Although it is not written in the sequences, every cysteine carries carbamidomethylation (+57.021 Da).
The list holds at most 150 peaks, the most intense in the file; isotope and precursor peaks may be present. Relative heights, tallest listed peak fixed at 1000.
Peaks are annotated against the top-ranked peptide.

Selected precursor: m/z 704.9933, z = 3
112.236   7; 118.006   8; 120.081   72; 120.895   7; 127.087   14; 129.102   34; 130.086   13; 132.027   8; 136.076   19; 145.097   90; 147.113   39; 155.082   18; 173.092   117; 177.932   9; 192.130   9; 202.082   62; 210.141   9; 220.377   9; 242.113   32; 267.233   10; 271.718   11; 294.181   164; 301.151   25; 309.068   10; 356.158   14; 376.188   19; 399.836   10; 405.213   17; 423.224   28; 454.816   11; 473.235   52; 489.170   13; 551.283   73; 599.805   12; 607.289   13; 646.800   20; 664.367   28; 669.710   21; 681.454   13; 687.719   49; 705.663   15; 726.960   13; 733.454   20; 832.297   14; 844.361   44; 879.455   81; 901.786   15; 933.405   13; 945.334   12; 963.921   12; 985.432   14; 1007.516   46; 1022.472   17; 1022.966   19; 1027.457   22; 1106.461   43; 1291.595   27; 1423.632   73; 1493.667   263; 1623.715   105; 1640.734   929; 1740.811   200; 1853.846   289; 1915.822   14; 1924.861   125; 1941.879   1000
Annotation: {"120.081": "imm F", "129.102": "y1-H2O+", "130.086": "y1-NH3+", "145.097": "a2+", "147.113": "y1+", "155.082": "b2-H2O+", "173.092": "b2+", "202.082": "int SN", "242.113": "b3-H2O+", "294.181": "y2+", "301.151": "int SNV", "356.158": "b4-H2O+", "405.213": "y3-H2O+", "423.224": "y3+", "473.235": "b5+", "551.283": "y4+", "664.367": "y5+", "879.455": "y7+", "1007.516": "y8+", "1106.461": "b10+", "1291.595": "y10+", "1493.667": "y12+", "1623.715": "y13-NH3+", "1640.734": "y13+", "1853.846": "y15+"}
Call: ATSNVFAMFDQSQIQEFK + a sodium ion in place of a proton (+21.982 Da) (site open), fairly confident
Observed mass: 2111.958 Da

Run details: The sample under study is from Homo sapiens. Experimental condition: strain: Jurkat T cells with Raji B cells; material: cell lysate; extract: Strep-Tactin affinity purification of PD-1 complexes. Enzyme: trypsin. Source instrument: Orbitrap Fusion Lumos. Processing: isotope clusters collapsed and converted to charge 1; other peaks left as measured.